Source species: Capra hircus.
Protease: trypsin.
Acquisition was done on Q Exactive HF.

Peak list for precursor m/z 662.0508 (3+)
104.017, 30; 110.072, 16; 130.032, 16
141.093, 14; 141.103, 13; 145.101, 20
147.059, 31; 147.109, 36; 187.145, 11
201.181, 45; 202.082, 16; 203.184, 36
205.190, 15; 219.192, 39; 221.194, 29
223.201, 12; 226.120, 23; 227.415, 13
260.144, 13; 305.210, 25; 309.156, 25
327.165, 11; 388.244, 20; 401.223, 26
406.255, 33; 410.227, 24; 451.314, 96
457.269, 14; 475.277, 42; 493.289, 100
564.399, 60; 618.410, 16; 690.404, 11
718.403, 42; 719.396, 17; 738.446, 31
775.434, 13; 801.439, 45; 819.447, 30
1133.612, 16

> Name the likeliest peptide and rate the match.
[iTRAQ8plex]-TSPQTLSNLC[Propionamide]LK[iTRAQ8plex]
Estimated probability: 0.90

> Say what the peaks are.
* 493.289 = b2
* 451.314 = y1
* 564.399 = y2
* 801.439 = b5-H2O
* 475.277 = b2-H2O
* 718.403 = b4
* 406.255 = b1
* 738.446 = y3
* 819.447 = b5
* 309.156 = internal PQT-H2O
* 305.210 = intact tag
* 226.120 = internal PQ
* 202.082 = internal SN
* 1133.612 = b8
* 327.165 = internal PQT
* 690.404 = a4

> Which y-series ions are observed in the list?
y1, y2 and y3.

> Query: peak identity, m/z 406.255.
What appears at m/z 406.255 is b1, namely the first residue (T), charge 1+.

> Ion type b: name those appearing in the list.
b1, b2, b4, b5 and b8.